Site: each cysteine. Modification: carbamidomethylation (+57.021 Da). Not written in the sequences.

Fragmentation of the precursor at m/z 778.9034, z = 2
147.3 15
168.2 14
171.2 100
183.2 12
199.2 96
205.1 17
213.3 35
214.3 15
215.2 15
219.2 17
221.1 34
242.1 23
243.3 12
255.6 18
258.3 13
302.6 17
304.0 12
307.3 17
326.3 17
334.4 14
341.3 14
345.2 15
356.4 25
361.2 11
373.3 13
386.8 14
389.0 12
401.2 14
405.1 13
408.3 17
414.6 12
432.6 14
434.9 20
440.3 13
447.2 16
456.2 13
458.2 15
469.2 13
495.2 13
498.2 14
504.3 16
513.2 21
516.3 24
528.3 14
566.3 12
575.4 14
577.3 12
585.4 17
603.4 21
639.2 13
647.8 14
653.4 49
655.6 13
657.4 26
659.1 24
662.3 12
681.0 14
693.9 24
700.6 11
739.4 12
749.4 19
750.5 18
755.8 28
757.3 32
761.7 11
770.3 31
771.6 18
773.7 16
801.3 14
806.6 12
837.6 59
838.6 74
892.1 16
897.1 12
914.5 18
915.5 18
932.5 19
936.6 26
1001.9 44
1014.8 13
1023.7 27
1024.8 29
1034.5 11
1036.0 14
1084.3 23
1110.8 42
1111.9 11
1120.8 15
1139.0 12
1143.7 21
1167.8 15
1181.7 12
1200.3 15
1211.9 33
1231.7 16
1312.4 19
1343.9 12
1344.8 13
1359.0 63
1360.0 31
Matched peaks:
y(1): 147.3
y(2): 307.3
y(3): 408.3
y(5): 566.3
y(6): 653.4
y(8): 837.6
y(9): 936.6
y(10): 1023.7
y(11): 1110.8
y(12): 1211.9
y(13): 1359.0
b(2): 199.2
b(6)-H2O: 603.4
a(2): 171.2
parent-H2O(2+): 770.3
y(11) isotope: 1111.9
y(13) isotope: 1360.0
Best match: VVFTSSVALSSATCK 99%
Formula: C67H113N17O23S
Theoretical neutral mass: 1555.7916 Da
Intensity explained: 31%
Cleavages seen: 11 of 14
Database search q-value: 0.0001
Source protein: Hexagonally packed intermediate-layer surface protein (hpi, P56867)
Protein positions: 155-169
Species: Deinococcus radiodurans

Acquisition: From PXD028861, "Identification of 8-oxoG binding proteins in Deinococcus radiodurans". The sample material stems from Deinococcus radiodurans R1 = ATCC 13939 = DSM 20539. The protease used was trypsin. The data were collected using HCD fragmentation. Fragments were measured at unit resolution, so match them within 0.5 m/z.